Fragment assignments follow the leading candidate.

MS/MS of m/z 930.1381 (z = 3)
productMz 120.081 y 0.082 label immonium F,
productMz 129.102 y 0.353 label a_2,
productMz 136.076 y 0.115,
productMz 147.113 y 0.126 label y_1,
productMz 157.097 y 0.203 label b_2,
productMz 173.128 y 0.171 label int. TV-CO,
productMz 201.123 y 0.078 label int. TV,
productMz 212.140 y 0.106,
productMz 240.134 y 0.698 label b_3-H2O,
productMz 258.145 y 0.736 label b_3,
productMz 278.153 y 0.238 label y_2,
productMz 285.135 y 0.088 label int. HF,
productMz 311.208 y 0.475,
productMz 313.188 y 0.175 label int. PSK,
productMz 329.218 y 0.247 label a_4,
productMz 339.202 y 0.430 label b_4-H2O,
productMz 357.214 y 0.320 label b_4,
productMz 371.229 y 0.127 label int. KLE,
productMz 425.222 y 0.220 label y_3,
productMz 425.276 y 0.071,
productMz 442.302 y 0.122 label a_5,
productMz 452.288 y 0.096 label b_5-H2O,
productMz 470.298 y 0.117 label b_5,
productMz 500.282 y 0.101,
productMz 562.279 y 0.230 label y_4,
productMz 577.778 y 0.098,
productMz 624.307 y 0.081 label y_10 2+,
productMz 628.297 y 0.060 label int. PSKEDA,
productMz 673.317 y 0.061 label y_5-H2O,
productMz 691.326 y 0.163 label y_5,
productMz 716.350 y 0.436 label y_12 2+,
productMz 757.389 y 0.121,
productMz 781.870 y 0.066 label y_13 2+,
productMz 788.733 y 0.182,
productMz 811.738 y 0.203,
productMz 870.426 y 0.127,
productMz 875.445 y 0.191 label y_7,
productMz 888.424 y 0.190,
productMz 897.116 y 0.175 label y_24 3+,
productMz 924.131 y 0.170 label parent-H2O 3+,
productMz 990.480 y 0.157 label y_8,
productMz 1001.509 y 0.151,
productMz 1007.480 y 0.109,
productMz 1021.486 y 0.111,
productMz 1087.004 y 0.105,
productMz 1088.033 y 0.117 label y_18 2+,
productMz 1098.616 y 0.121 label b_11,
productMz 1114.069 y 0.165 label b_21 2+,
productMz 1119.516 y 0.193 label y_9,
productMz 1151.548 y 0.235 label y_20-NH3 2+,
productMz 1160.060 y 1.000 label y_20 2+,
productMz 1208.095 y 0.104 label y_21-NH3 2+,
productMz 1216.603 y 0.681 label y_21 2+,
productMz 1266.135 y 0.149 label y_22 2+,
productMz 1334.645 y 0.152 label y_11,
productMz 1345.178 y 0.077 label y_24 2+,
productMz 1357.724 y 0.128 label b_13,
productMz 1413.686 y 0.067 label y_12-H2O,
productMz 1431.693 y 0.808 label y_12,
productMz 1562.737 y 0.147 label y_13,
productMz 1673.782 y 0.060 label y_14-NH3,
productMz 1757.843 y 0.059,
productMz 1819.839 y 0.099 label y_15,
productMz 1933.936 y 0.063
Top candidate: VGTVIGSNKLEQMPSKEDAIEHFMK
Match confidence: 99%
Formula: C121H198N32O39S2
Theoretical neutral mass: 2787.3935 Da
Matched intensity: 82%
Bonds covered: 20 of 24
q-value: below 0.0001
Residues the ladder does not order: G6-S7, N8-L10, A19-I20

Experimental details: The material is from Homo sapiens. Sample conditions: strain: MDA-MB-231; material: cell lysate; extract: RNA pull-down with biotinylated antisense probe, on-bead tryptic digest. Cleaved with trypsin. The instrument was Orbitrap Exploris 480, and the fragmentation method was HCD.